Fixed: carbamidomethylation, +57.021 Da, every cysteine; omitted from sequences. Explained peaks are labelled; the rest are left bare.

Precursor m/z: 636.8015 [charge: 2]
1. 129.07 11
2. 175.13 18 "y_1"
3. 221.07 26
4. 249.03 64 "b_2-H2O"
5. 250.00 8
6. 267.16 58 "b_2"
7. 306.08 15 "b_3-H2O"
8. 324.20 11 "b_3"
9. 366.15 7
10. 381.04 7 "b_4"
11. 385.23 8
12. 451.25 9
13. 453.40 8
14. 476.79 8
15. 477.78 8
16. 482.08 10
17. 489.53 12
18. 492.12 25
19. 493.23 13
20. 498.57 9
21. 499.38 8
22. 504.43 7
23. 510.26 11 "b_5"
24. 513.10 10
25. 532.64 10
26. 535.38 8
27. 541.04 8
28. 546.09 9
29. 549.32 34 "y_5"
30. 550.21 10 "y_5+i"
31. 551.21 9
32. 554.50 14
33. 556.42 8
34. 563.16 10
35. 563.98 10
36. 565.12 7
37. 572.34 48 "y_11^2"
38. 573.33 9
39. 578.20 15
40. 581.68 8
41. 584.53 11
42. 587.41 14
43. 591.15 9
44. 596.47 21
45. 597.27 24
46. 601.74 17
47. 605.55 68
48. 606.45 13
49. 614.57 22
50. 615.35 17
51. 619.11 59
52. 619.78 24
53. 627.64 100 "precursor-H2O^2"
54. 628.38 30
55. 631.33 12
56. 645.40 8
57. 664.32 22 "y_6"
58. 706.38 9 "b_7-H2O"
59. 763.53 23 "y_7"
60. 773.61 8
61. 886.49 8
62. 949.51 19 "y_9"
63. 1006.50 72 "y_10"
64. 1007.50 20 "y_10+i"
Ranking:
1) EHGGEVDGGIFR (prob. 0.99)
PTMs: none; Theoretical neutral mass: 1271.5895 Da; Error: -0.8 ppm; Explained intensity: 45%; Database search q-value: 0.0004; Residues whose order the peaks leave open: G8-F11

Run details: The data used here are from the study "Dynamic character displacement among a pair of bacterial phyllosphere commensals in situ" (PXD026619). The study covers Rhizobium sp. Leaf68 and Sphingomonas sp. Leaf257. Proteolysis was carried out with trypsin. Instrument: Orbitrap Fusion (fragmentation by HCD). Fragment m/z values are accurate only to about 0.5.